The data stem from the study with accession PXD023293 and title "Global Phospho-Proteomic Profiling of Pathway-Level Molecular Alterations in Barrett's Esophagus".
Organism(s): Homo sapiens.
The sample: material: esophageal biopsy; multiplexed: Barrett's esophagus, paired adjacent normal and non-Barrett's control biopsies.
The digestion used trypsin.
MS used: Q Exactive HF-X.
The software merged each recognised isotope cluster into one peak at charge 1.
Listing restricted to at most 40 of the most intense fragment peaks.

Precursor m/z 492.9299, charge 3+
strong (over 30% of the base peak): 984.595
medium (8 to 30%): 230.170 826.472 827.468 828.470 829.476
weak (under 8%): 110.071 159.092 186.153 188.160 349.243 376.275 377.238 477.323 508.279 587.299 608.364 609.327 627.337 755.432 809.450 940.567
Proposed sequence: (+229.16)-NQDAAQQFLGR
ID confidence: possible, 60%
Also possible: another sequence or form, possible, 40%
Observed mass: 1475.768 Da
What each peak is:
cleaved tag: 230.170
b3: 587.299